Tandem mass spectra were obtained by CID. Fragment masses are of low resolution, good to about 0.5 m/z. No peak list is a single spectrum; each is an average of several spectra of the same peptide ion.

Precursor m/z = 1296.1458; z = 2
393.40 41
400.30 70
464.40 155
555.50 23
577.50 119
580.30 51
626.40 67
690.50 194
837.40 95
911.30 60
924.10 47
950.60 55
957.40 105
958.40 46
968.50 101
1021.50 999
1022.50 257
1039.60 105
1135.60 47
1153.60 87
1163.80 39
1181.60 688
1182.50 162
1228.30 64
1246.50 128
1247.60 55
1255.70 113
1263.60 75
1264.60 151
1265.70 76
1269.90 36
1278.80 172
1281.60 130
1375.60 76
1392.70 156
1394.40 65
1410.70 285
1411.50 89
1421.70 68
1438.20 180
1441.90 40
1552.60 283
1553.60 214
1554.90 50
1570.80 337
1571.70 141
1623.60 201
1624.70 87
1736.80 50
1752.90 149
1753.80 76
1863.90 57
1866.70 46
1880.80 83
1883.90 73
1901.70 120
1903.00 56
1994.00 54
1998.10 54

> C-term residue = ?
R, that is, arginine.

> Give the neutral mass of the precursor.
2590.277 Da, the result of (m/z minus 1.00728) times 2.

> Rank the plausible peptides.
ELIELLQEANQEC(cam)PSFLIAM(ox)AR
Est. probability: 99%
Other possibilities: none

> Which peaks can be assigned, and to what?
393.40	y3
464.40	y4
577.50	y5
580.30	b5-H2O
690.50	y6
837.40	y7
950.60	b8-H2O
968.50	b8
1021.50	y9
1039.60	b9
1135.60	b10-H2O
1153.60	b10
1181.60	y10
1182.50	y10+i
1263.60	b11-H2O
1264.60	b11-NH3
1265.70	b11-NH3+i
1281.60	b11
1392.70	b12-H2O
1410.70	b12
1411.50	b12+i
1421.70	y12-NH3
1552.60	y13
1553.60	y13+i
1570.80	b13
1571.70	b13+i
1623.60	y14
1624.70	y14+i
1736.80	b15-H2O
1752.90	y15
1753.80	y15+i
1863.90	y16-NH3
1880.80	y16
1883.90	b16-H2O
1901.70	b16
1994.00	y17
1998.10	b17-NH3